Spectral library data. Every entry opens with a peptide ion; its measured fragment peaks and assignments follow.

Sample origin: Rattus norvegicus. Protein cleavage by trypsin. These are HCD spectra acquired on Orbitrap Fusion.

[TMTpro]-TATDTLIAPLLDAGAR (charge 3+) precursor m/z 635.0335
120.081 7
141.103 7 internal-AP-CO
158.093 10 y1-NH3
169.098 10 internal-AP
175.119 27 y1
183.150 41 internal-PL-CO
187.145 5
199.072 12 internal-TD-H2O
199.181 6
211.145 31 internal-PL
213.087 9
217.082 5 internal-TD
229.130 7 y2-NH3
230.171 11
244.093 6 internal-DAG
280.672 6
282.182 8 internal-IAP
286.152 8 y3-NH3
300.120 6
303.178 6 y3
305.215 12 whole tag
315.131 5 internal-DAGA
324.229 6 internal-PLL
338.186 5
357.189 8 y4-NH3
374.215 98 y4
374.712 7
379.704 9
388.289 7
388.710 10
397.715 10
406.263 21 b1
406.736 7 y8²⁺
418.299 13
439.256 15 internal-PLLD
451.321 14
461.305 17
472.216 6 y5-NH3
477.300 32 b2
489.243 20 y5
530.363 7
531.384 11
560.337 5 b3-H2O
578.348 25 b3
589.893 11
602.327 31 y6
649.422 17
660.427 43
693.375 91 b4
715.411 24 y7
750.396 14
750.433 8
759.495 27
766.428 8 a5
776.412 61 b5-H2O
794.423 94 b5
812.464 100 y8
863.481 5
872.577 6
879.512 13 a6
883.501 38 y9
889.497 12 b6-H2O
907.508 45 b6
996.586 18 y10
Posterior probability: 0.99

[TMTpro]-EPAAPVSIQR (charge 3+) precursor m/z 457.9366
124.937 3
150.351 3
158.093 4 y1-NH3
158.875 3
169.134 44 internal-PV-CO
171.281 3
173.129 5
175.119 14 y1
182.466 3
197.129 7 internal-PV
218.115 3
223.788 3
226.316 28
226.323 5
226.333 6
242.239 4
266.151 4 internal-PVS-H2O
269.125 5
278.405 3
284.161 7 internal-PVS
286.152 21 y2-NH3
303.178 3 y2
303.334 7
305.215 7 whole tag
328.913 3
349.648 3
350.211 5 y6²⁺
401.183 3
402.550 3
406.262 7 a1
416.263 5 y3
433.282 3
434.242 5
434.258 100 b1
493.655 3
494.757 3
503.295 63 y4
531.310 14 b2
551.791 3
562.072 3
574.353 16 a3
588.866 3
602.347 34 b3
602.367 17 y5
645.389 5 a4
673.386 20 b4
699.416 45 y6
897.706 3
964.932 3
1093.394 3
1111.260 4
1112.423 3
1136.926 3
1228.295 4
1392.077 3
Posterior probability: 0.99

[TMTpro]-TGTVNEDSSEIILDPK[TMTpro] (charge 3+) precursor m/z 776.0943
157.061 3
199.072 8 internal-SE-H2O
199.181 6 internal-II-CO
203.067 2 internal-DS
214.119 3 internal-VN
216.098 2 internal-NE-CO
217.082 6 internal-SE
226.083 3 internal-NE-H2O
227.067 3 internal-ED-H2O
227.176 4 internal-II
230.171 6
233.181 3
244.093 13 internal-NE
245.077 4 internal-ED
254.077 3
274.690 6 y2²⁺
286.104 3
305.215 7 whole tag
314.099 3
323.199 5 y3-H2O²⁺
332.204 3 y3²⁺
341.110 2 internal-NED-H2O
342.094 2
359.120 10 internal-NED
365.110 2
380.220 2
383.120 2
388.288 5
389.226 4
401.131 3
406.263 8 b1
428.142 2
428.262 2
441.162 3
451.321 20 y1
453.747 10
463.284 4 b2
493.742 2
502.256 2
502.746 3
511.261 3
536.337 2 a3
545.772 2
546.263 2
546.322 6 b3-H2O
547.371 5
548.373 100 y2
554.777 4
564.332 30 b3
635.406 5 a4
645.391 8 b4-H2O
662.398 3
663.357 2
663.401 59 b4
889.570 2 y5
906.487 12 b6
1021.515 13 b7
1090.537 2 b8-H2O
1108.547 6 b8
1177.569 4 b9-H2O
1195.580 2 b9
1296.627 2 a10
1306.611 2 b10-H2O
1324.622 10 b10
Posterior probability: 0.99

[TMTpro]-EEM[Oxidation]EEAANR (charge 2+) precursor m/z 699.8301
149.046 6
158.093 7 y1-NH3
167.056 31
169.053 6
175.119 65 y1
212.103 6
221.085 7
225.043 39
225.995 21
226.002 25
227.040 8
230.171 8
233.181 7
238.993 5
239.095 47
241.092 15
255.109 6
272.136 21 y2-NH3
272.172 7
295.104 6
299.063 29
301.059 17
305.215 7 whole tag
326.147 5
406.263 9 a1
414.210 8 y4-NH3
431.237 63 y4
434.258 42 b1
477.301 6
485.248 5
535.306 16 a2
560.280 43 y5
563.300 28 b2
588.801 16
624.812 51
646.339 7 b3-CH4SO
667.830 100 p-CH4SO²⁺
689.323 20 y6
710.334 7 b3
721.373 5
744.328 5
772.360 28 y7-CH4SO
775.379 21 b4-CH4SO
901.402 31 y8-CH4SO
904.425 10 b5-CH4SO
975.462 10 b6-CH4SO
1031.452 6
1046.501 5 b7-CH4SO
1088.476 5
1092.490 5 b7-H2O
1093.496 7
1102.480 6
1105.489 17
1156.489 9
1157.495 18
1159.498 15
1161.504 23
1162.506 25
1173.515 44
1174.518 78
1177.528 46
1178.532 60
1179.535 77
1420.020 5
Posterior probability: 0.99

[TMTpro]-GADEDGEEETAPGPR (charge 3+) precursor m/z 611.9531
121.593 7
121.821 9
142.156 8
147.053 8
155.689 8
170.045 11
175.119 19 y1
175.721 7
187.054 8
187.071 11 internal-AD
207.395 8
209.281 8
212.140 11
213.087 16
213.627 13 y4²⁺
226.658 15
226.665 60
230.171 35
235.119 11
241.082 30 internal-EE-H2O
245.077 10 internal-DE
247.621 8
255.145 33 y2-NH3
259.092 12 internal-EE
269.312 8
305.214 16 whole tag
310.077 8
322.241 9
324.055 8
324.120 8
329.193 9 y3
362.237 28 b1
366.214 8
406.322 8
409.219 57 y4-NH3
426.247 100 y4
433.274 38 b2
451.319 10
497.283 39 y5
506.327 15
547.831 32
548.301 97 b3
598.332 45 y6
649.346 11 a4
677.343 41 b4
727.373 48 y7
792.373 9 b5
849.391 41 b6
856.414 17 y8
943.707 8
978.435 10 b7
1048.704 9
1250.937 8
1289.517 9
1601.025 9
1607.847 10
Posterior probability: 0.99